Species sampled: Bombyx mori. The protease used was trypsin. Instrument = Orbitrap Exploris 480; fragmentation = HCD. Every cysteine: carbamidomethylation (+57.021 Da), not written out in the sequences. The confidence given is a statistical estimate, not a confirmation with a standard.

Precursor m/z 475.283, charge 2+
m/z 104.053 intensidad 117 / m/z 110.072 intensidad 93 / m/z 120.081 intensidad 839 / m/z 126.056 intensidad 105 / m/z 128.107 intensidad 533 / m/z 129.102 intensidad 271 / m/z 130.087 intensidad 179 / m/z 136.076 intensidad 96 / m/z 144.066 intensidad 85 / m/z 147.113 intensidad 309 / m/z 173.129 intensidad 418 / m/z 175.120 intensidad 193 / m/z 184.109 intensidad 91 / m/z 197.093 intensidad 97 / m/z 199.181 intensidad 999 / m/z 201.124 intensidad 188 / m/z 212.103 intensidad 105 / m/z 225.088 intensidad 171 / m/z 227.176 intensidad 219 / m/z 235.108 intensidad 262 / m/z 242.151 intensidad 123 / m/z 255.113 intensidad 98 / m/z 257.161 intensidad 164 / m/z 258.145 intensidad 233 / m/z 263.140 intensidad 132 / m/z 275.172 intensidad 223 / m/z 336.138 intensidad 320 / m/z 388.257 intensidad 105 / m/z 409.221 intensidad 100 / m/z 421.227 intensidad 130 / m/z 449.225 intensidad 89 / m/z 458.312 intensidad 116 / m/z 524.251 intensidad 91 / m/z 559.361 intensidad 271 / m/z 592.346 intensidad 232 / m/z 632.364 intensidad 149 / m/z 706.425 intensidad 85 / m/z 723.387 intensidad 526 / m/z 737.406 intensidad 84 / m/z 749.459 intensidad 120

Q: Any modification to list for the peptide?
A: The answer is no.

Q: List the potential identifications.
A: LIMGFIQK
Conf.: secure, 99%

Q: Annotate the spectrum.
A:
mz,ion
104.053,immonium M
120.081,immonium F
129.102,y1-18
130.087,y1-17
147.113,y1
199.181,a2
227.176,b2
242.151,internal IQ
257.161,y2-18
258.145,y2-17
275.172,y2
336.138,internal MGF
388.257,y3
449.225,internal IMGF
592.346,y5
723.387,y6

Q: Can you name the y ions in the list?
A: y1, y2, y3, y5 and y6.

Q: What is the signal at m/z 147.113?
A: The ion at m/z 147.113 is y1, corresponding to the last residue (K), charge 1+.